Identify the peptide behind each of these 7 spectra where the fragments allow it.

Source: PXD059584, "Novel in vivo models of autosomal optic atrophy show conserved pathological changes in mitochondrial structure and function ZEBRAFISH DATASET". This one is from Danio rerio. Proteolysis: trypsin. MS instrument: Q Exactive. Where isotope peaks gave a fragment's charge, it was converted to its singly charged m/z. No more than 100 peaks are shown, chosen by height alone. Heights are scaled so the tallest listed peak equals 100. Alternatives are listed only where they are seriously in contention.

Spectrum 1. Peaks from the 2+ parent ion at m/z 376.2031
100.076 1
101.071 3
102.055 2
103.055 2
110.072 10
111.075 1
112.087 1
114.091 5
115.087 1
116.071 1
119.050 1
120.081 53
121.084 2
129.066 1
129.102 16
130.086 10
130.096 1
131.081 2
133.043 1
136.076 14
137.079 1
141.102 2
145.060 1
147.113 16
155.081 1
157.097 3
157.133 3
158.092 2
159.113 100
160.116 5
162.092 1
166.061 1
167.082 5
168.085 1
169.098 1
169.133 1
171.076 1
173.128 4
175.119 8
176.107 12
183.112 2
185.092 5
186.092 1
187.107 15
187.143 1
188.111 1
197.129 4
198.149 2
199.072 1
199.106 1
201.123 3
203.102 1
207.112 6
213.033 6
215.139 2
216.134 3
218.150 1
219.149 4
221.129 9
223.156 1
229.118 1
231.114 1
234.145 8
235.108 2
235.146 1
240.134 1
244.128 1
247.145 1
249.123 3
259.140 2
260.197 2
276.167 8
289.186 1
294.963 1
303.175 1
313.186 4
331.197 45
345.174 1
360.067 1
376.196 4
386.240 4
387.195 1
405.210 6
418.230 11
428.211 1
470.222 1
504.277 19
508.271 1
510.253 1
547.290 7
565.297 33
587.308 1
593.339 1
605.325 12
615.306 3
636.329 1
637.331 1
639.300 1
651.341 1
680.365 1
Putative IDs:
* SVFSPSK (confidence 0.85)
* another sequence or form (confidence 0.15)
Error: +0.6 ppm; From protein: Vitellogenin 3, phosvitinless isoform X1 (vtg3, A0AC58GPD5); Protein's organism: Danio rerio
Marked peaks:
- a2, 159.113
- imm. F, 120.081
- y3, 331.197
- y5, 565.297
- y1, 147.113
- y1-18, 129.102
- b2, 187.107
- y4, 418.230
- y1-17, 130.086
- y2, 234.145
- y5-18, 547.290
- internal FS-28, 207.112
- a2 isotope, 160.116
- internal SP-18, 167.082
- internal SP, 185.092
- y3-18, 313.186
- internal VF-28, 219.149
- internal SP-28, 157.097
- y2-18, 216.134
- imm. F isotope, 121.084
- internal FS, 235.108
- b2-18, 169.098
- internal VF, 247.145
- b2 isotope, 188.111
- internal SP-18 isotope, 168.085
- y2 isotope, 235.146

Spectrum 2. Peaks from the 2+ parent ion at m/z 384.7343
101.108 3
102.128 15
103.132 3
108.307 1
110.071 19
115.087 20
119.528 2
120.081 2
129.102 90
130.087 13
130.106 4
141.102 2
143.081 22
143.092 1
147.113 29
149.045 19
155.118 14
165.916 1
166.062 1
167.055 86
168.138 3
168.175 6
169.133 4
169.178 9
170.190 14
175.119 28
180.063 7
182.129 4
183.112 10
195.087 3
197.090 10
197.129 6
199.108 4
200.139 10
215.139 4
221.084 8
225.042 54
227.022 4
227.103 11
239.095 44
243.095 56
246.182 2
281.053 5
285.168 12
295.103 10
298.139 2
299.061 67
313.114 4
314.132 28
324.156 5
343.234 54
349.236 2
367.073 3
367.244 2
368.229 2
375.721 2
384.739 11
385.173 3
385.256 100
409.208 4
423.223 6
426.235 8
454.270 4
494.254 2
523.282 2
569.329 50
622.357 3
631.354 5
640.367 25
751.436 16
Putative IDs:
* KAPEPVK (confidence 0.70)
* another sequence or form (confidence 0.30)
Marked peaks:
- y1-18, 129.102
- y3, 343.234
- y5, 569.329
- y1, 147.113
- y6, 640.367
- y1-17, 130.087
- y5^2+, 285.168
- b2, 200.139
- b2-17, 183.112
- b4, 426.235
- internal PEPV, 423.223
- internal PEP, 324.156
- y4-18, 454.270
- y1-18 isotope, 130.106
- b4-17, 409.208
- b2-18, 182.129
- a1, 101.108
- b6, 622.357
- internal APE, 298.139
- y2, 246.182
- b5, 523.282

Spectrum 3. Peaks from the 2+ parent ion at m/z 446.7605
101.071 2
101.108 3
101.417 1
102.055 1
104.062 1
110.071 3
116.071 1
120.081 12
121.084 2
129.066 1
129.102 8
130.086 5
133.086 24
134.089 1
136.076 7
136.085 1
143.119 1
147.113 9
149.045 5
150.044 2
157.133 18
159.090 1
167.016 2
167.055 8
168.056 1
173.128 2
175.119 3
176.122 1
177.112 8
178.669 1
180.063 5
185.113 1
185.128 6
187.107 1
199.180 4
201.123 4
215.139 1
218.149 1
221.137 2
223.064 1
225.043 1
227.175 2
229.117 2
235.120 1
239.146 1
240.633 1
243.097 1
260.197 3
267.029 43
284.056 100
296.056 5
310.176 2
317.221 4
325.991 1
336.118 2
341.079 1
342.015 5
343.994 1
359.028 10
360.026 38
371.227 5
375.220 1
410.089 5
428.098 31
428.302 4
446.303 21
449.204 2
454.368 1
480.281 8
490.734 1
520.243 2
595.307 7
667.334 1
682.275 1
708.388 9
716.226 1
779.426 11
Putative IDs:
* LAIDYGIK (confidence 0.98)
Error: -0.1 ppm
Marked peaks:
- a2, 157.133
- y7, 779.426
- y6, 708.388
- y1, 147.113
- y4, 480.281
- y1-18, 129.102
- y5, 595.307
- imm. Y, 136.076
- b2, 185.128
- y1-17, 130.086
- y3, 317.221
- y2, 260.197
- imm. K, 101.108

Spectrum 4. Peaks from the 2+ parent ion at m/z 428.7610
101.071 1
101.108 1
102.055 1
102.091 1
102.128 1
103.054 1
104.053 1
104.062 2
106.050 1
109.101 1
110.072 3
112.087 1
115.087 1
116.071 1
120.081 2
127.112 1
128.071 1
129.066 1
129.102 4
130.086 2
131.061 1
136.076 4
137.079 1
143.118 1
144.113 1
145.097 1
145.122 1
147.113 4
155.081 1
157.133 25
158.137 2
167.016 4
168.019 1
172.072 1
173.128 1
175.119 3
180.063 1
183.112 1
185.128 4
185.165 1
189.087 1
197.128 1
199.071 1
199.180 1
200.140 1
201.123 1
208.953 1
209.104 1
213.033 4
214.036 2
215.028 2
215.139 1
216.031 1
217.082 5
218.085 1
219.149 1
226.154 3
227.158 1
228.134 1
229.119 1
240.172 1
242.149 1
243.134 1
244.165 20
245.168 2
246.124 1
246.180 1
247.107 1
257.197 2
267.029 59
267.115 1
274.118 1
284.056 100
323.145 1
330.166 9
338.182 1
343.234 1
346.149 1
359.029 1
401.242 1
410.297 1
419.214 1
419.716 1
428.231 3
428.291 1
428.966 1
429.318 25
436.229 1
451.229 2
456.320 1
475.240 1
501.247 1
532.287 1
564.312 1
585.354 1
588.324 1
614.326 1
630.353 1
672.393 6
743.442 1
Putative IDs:
* AISELVPK (confidence 0.70)
* another sequence or form (confidence 0.30)
Marked peaks:
- a2, 157.133
- y2, 244.165
- internal ISE, 330.166
- y6, 672.393
- y1, 147.113
- b2, 185.128
- y1-18, 129.102
- y2-18, 226.154
- y2 isotope, 245.168
- y1-17, 130.086
- a2 isotope, 158.137
- y3, 343.234
- imm. E, 102.055
- y4, 456.320
- imm. K, 101.108
- y2-18 isotope, 227.158

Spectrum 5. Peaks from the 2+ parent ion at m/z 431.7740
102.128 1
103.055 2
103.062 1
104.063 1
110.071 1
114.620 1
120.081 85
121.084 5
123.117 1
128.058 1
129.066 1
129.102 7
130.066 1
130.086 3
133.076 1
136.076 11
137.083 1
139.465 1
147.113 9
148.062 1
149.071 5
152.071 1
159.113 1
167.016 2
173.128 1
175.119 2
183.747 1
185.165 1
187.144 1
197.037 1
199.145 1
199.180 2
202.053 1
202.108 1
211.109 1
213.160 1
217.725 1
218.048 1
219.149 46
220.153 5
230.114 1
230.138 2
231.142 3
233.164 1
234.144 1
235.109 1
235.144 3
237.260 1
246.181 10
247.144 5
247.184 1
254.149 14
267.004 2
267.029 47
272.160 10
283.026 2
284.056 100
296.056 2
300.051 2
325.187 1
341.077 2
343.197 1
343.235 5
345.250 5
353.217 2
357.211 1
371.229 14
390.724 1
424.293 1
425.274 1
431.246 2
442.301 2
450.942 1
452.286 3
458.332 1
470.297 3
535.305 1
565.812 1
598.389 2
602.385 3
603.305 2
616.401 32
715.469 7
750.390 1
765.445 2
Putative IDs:
* FVGTIVVK (confidence 0.80)
* another sequence or form (confidence 0.20)
Marked peaks:
- imm. F, 120.081
- a2, 219.149
- y6, 616.401
- internal GTI-18, 254.149
- internal VGTI, 371.229
- internal GTI, 272.160
- y2, 246.181
- y1, 147.113
- y1-18, 129.102
- y7, 715.469
- imm. F isotope, 121.084
- a2 isotope, 220.153
- y3, 345.250
- b2, 247.144
- y1-17, 130.086
- y6-18, 598.389
- y2 isotope, 247.184
- y4, 458.332
- internal IV-28, 185.165
- internal IV, 213.160
- internal VV, 199.145

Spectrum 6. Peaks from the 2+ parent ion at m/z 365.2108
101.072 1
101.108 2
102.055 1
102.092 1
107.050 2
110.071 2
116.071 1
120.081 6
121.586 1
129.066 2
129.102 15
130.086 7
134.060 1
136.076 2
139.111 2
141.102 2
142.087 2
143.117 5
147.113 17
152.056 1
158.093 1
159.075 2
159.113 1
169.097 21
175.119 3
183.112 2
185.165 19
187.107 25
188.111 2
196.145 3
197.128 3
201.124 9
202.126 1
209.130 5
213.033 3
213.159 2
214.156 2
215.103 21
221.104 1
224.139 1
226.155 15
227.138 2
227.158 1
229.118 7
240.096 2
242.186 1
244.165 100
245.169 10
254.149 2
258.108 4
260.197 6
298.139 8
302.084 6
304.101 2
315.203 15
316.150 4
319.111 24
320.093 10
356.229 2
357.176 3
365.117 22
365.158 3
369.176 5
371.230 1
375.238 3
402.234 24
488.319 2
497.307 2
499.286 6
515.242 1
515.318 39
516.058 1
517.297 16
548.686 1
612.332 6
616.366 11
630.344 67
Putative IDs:
* VDLSAPK (confidence 0.50)
* VDISAPK (confidence 0.50)
The sequence fits with Ile and with Leu.
Marked peaks for the leading candidate:
- y2, 244.165
- y6, 630.344
- y5, 515.318
- a2, 187.107
- y4, 402.234
- internal AP, 169.097
- b2, 215.103
- y1, 147.113
- y1-18, 129.102
- y3, 315.203
- y2-18, 226.155
- y2 isotope, 245.169
- internal LS, 201.124
- internal DLS-18, 298.139
- internal DL, 229.118
- y1-17, 130.086
- y6-18, 612.332
- internal DLS, 316.150
- imm. K, 101.108
- internal LS-18, 183.112
- y5-18, 497.307
- internal AP-28, 141.102
- a2 isotope, 188.111
- internal SA, 159.075
- y2-17, 227.138
- y2-18 isotope, 227.158
- internal LS isotope, 202.126

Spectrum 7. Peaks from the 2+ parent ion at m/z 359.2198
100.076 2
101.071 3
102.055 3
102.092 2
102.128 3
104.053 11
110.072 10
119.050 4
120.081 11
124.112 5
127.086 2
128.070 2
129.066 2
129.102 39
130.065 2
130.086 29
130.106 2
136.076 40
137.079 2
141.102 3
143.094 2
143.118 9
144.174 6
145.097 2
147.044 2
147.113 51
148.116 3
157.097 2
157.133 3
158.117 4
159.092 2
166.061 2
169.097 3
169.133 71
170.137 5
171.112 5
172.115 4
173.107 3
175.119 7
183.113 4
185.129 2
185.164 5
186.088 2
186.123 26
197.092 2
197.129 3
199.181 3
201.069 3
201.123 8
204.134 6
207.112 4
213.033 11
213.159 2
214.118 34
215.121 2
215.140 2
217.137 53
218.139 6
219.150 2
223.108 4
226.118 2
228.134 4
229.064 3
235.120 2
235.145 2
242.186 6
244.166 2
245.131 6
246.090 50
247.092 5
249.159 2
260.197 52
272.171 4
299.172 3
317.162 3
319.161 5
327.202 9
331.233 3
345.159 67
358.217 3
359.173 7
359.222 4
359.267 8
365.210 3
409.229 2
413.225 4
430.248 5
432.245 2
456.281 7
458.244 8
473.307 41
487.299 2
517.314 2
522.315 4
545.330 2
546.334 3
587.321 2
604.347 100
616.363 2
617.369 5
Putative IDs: no peptide assigned